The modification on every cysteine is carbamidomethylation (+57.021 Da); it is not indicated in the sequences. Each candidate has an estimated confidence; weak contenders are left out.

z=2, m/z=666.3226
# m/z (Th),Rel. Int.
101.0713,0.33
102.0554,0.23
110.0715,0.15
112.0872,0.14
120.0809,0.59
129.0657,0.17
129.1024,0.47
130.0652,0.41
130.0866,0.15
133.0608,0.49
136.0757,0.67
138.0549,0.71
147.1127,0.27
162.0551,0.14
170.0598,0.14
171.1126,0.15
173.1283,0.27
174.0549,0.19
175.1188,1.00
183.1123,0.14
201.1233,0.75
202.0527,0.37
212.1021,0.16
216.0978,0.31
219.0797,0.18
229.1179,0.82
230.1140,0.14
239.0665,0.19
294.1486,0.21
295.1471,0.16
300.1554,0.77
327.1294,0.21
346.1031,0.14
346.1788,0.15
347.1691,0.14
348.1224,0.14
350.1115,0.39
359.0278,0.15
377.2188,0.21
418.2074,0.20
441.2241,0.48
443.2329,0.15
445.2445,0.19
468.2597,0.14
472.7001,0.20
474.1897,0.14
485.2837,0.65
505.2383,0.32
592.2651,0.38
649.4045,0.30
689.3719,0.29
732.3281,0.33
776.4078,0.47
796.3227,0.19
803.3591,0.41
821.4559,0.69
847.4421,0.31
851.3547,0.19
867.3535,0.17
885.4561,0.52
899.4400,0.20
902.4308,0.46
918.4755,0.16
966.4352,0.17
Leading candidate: VEAM[Oxidation]PTFVFM[Oxidation]K
Certainty: very strong
Calculated mass: 1330.6301 Da
Error: +0.4 ppm
Share of listed intensity explained: 31%
Cleavages seen: 5 of 10
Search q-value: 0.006
Organism: Arabidopsis thaliana
Measured neutral mass: 1330.631 Da
Stretches of unproven order: V1-E2, P5-F9
Annotated peaks:
| m/z | ion |
|---|---|
| 102.0554 | imm. E |
| 120.0809 | imm. F |
| 129.1024 | y1-H2O |
| 130.0866 | y1-NH3 |
| 147.1127 | y1 |
| 201.1233 | a2 |
| 229.1179 | b2 |
| 294.1486 | y2 |
| 300.1554 | b3 |
| 346.1788 | int(PTF) |
| 348.1224 | int(EAM[Oxidation]) |
| 377.2188 | y3-CH4SO |
| 443.2329 | y7 2+ |
| 445.2445 | int(PTFV) |
| 821.4559 | y7-CH4SO |
| 885.4561 | y7 |

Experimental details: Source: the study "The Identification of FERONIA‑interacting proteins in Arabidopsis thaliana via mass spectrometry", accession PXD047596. Sampled organism(s): Arabidopsis thaliana. The study aims to identify proteins that interact with the receptor-like kinase FERONIA in Arabidopsis thaliana. Proteins were immunoprecipitated from FER-GFP transgenic plants and compared with a GFP control pull-down by mass spectrometry. The protein sample was treated with trypsin for digestion. The instrument in this experiment was Q Exactive HF-X; ions were fragmented by HCD.